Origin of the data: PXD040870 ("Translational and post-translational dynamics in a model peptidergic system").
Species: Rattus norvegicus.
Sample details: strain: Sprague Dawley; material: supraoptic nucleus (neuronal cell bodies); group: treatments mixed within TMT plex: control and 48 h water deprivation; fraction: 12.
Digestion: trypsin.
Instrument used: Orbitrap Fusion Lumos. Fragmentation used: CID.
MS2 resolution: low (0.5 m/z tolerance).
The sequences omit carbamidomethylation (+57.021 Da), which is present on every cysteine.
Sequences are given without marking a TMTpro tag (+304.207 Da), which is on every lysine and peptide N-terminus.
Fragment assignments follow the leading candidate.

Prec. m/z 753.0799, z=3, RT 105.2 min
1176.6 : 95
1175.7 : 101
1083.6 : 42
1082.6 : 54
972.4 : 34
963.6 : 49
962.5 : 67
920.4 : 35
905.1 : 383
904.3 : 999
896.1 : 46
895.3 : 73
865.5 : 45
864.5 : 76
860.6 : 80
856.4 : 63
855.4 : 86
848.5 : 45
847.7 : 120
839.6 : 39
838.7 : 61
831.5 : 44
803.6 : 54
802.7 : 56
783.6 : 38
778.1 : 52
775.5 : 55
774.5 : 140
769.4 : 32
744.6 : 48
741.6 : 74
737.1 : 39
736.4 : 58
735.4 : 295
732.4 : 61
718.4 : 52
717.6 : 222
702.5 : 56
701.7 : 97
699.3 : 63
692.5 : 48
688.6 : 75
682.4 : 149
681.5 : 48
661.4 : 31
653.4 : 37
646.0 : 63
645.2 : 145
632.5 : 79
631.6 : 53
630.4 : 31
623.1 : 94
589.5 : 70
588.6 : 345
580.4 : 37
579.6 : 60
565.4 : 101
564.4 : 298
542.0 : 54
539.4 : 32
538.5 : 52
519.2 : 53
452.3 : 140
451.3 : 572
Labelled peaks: y(1)+ (451.3), y(2)+ (564.4), y(3)+ (692.5), y(5)+ (864.5), y(7)+ (1082.6), y(7)++ (542.0), b(3)+ (661.4), b(5)+ (831.5), b(6)+ (962.5), b(8)+ (1175.7), b(8)++ (588.6), b(13)++ (847.7), b(14)++ (904.3), b(9)-H2O++ (623.1), b(4)+ or b(12)-H2O++ (774.5), y(1)+ 13C (452.3), y(2)+ 13C (565.4), y(5)+ 13C (865.5), b(6)+ 13C (963.6), y(7)+ 13C (1083.6)
Possible sequences:
#1 LNEIGMNVSMDGQLK - 99%
Mods: only the fixed ones
Calculated mass: 2256.2103 Da
Precursor error: +3.3 ppm
Bonds covered: 8 of 14
From protein: Microtubule-associated protein (Map4, A0A8I5ZRQ1)
Location: 52-66
Protein's organism: Rattus norvegicus
Precursor neutral mass: 2256.218 Da